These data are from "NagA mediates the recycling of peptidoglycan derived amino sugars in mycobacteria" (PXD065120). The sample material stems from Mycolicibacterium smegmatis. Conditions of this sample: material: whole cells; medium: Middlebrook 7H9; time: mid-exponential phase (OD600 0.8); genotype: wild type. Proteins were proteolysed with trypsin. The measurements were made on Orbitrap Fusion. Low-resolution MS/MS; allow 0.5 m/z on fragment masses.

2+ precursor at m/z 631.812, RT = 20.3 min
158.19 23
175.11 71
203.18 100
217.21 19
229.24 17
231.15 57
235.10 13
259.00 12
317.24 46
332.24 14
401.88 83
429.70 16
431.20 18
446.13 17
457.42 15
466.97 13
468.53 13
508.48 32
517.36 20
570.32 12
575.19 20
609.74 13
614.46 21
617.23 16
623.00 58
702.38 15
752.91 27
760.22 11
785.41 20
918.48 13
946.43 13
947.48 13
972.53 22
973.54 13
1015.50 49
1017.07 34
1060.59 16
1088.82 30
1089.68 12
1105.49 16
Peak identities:
* 175.11 = y1 +R
* 317.24 = y3 +AA
* 446.13 = y4 +E
* 575.19 = y5 +E
* 401.88 = y7^2 +AR
* 231.15 = b2 +MV
* 332.24 = b3 +T
* 946.43 = b8
* 229.24 = y2-NH3
* 785.41 = y7-NH3
* 457.42 = y8-H2O^2
* 1015.50 = y9-NH3
* 203.18 = a2
* 623.00 = parent-H2O^2
Proposed peptide: MVTEAREEAAR (0.99)
Modifications: none | Intensity explained: 56% | Backbone bonds with an ion: 7 of 10 | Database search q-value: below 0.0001 | Protein's organism: Mycolicibacterium smegmatis